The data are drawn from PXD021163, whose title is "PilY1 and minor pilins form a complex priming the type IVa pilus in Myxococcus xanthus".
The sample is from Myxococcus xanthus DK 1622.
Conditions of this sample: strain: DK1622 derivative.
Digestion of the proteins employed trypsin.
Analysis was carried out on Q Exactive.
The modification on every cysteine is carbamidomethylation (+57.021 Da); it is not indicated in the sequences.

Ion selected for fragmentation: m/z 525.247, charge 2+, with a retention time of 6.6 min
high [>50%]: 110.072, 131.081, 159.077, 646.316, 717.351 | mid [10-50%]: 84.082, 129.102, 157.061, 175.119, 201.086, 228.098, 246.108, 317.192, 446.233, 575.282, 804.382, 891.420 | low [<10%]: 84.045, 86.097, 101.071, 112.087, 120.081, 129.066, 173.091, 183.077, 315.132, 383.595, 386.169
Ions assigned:
y1+ +R: 175.119
y3+ +AA: 317.192
y4+ +E: 446.233
y5+ +E: 575.282
y6+ +A: 646.316
y7+ +A: 717.351
y8+ +S: 804.382
y9+ +S: 891.420
b2+ +SA: 159.077
b3+ +S: 246.108
b3-H2O+: 228.098
b4-H2O+: 315.132
b5-H2O+: 386.169
a2+: 131.081
int AE-CO: 173.091
int AE-H2O: 183.077
int AE: 201.086
immonium E-H2O: 84.045
immonium R-NH3: 112.087
Possible sequences: {"SASSAAEEAAR": "99%"}
Modified residues: none; Calculated mass: 1048.4785 Da; Intensity explained: 82%; Bonds covered: 8 of 10; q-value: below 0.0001; Protein match: Protein translocase subunit SecA (secA, Q1D1H8); Precursor neutral mass: 1048.479 Da